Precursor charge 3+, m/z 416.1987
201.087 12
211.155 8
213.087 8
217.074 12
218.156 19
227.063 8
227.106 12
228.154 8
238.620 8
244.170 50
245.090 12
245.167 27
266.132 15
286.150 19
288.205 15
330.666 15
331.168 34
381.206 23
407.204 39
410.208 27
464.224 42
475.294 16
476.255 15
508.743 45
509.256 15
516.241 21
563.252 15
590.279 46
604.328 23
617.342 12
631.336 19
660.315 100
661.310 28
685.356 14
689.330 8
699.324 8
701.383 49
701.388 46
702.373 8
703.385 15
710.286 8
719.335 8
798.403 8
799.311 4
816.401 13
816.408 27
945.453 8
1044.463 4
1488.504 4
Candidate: ETAEDPEKEAK - firm
Elemental formula: C51H83N13O23
Explained intensity: 23%
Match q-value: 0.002
Order taken from the database: E1-T2, K8-K11
Labelled peaks: 475.29 y4, 604.33 y5, 701.38 y6, 816.41 y7, 945.45 y8, 508.74 y9^2, 798.40 y7-18, 464.22 y8-18^2, 213.09 b2-18

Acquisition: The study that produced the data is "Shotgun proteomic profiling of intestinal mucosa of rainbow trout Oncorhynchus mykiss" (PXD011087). Biological source: Oncorhynchus mykiss. Recorded for this sample: material: posterior intestinal mucosa; treatment: Yersinia ruckeri biotype 1 (CSF007-82) bath exposure; time: 3 days post exposure; extract: FASP tryptic digest. Enzyme: trypsin. Spectra from TripleTOF 5600.